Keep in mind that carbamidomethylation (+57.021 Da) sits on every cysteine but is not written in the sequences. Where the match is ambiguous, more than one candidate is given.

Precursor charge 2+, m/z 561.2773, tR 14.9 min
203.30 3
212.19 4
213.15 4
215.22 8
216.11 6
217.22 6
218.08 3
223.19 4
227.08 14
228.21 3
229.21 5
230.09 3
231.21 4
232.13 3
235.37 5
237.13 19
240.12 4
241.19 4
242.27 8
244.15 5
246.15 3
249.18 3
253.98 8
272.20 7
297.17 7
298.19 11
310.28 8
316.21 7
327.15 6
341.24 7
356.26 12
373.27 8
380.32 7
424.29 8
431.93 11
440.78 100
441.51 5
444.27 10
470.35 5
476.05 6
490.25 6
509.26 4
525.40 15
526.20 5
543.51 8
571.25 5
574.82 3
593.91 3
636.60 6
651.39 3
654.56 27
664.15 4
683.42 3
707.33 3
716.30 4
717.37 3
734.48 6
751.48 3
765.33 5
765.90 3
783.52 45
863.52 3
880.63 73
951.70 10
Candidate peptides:
1) GLAPEETNYK (prob. 99%)
Modified residues: none
Calculated monoisotopic mass: 1120.5401 Da
Matched intensity: 51%
Bonds covered: 7 of 9
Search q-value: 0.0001
Neutral mass: 1120.540 Da
Order taken from the database: G1-L2, Y9-K10
Fragment annotation: b3 at 242.27; y2 at 310.28; y3 at 424.29; y7-H2O^2 at 431.93; y7^2 at 440.78; y4 at 525.40; y5 at 654.56; y6 at 783.52; y7-NH3 at 863.52; y7 at 880.63; y8 at 951.70

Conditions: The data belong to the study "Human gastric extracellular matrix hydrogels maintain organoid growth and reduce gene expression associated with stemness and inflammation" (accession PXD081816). Sampled organism(s): Homo sapiens. The peptides come from proteins digested with trypsin. Measured on Orbitrap Eclipse. Fragments were measured at unit resolution, so match them within 0.5 m/z.